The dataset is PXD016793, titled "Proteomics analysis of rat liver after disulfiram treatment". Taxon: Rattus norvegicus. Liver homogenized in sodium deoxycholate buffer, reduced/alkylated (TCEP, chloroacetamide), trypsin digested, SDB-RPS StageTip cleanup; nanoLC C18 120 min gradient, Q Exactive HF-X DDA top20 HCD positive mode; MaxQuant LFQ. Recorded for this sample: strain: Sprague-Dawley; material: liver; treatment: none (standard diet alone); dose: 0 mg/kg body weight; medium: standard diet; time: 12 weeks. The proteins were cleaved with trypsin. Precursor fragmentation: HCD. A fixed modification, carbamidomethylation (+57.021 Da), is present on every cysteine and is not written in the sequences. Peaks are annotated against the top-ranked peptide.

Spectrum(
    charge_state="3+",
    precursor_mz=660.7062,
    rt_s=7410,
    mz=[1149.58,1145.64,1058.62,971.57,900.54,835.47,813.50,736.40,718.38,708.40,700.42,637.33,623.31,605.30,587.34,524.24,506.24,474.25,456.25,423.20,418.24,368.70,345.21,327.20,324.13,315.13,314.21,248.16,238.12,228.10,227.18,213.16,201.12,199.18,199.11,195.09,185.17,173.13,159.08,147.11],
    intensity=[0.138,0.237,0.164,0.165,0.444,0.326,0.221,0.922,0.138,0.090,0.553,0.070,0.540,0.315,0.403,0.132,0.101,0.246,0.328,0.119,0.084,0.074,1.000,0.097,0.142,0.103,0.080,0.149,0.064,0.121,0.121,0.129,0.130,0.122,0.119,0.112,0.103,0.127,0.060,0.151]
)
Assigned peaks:
ion	m/z
y1	147.11
y2	248.16
y3	345.21
y4	474.25
y5	587.34
y6	700.42
y7	813.50
y8	900.54
y9	971.57
y10	1058.62
y11	1145.64
b2	195.09
b3	324.13
b4	423.20
b5	524.24
b6	623.31
b7	736.40
b7^2+	368.70
b8	835.47
b8^2+	418.24
y3-H2O	327.20
y4-H2O	456.25
b5-H2O	506.24
b6-H2O	605.30
b12-H2O	1149.58
a7	708.40
SA internal	159.08
VT-CO internal	173.13
VL-CO internal	185.17
PT internal	199.11
IL-CO internal	199.18
VT internal	201.12
VL internal	213.16
IL internal	227.18
TVL internal	314.21
Best match: GHEVTVLVSSASILIEPTK - 99%
Modifications: none
Calculated mass: 1979.0939 Da
Error: +1.4 ppm
Explained intensity: 94%
Source protein: UDP-glucuronosyltransferase 2B1 (Ugt2b1, P09875)
Location: 50-68
Taxon: Rattus norvegicus
Neutral mass: 1979.097 Da